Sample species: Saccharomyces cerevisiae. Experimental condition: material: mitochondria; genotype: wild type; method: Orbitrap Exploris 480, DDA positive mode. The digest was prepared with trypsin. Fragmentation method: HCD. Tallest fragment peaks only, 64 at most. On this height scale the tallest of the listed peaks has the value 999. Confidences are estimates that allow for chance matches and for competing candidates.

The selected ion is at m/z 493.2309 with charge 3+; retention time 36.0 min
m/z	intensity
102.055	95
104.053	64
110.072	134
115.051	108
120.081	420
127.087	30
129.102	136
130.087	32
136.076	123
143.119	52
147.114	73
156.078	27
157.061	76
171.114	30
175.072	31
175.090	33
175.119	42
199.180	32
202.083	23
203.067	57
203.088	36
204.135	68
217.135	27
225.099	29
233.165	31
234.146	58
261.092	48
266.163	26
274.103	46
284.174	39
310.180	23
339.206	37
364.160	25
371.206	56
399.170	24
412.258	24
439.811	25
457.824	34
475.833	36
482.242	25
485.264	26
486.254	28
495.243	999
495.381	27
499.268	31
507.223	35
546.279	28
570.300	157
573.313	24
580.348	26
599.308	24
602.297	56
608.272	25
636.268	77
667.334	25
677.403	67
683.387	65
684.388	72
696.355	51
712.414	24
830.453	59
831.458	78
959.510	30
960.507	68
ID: GGSDAMEFIAQSHK [99%]
Molecular formula: C62H96N18O22S
Theoretical neutral mass: 1476.6667 Da
Error: +2.8 ppm
Intensity explained: 36%
Source protein: Mitochondrial intermediate peptidase (OCT1, P35999)
Position in protein: 758-771
Taxon: Saccharomyces cerevisiae
Measured neutral mass: 1476.671 Da
Order taken from the database: D4-M6
Fragment matches: 102.06 (imm E); 104.05 (imm M); 110.07 (imm H); 115.05 (b2+); 120.08 (imm F); 129.10 (y1-H2O+); 130.09 (y1-NH3+); 147.11 (y1+); 202.08 (b3+); 266.16 (y2-H2O+); 274.10 (SDA internal); 284.17 (y2+); 371.21 (y3+); 482.24 (y4-NH3+); 499.27 (y4+); 570.30 (y5+); 683.39 (y6+); 830.45 (y7+); 959.51 (y8+)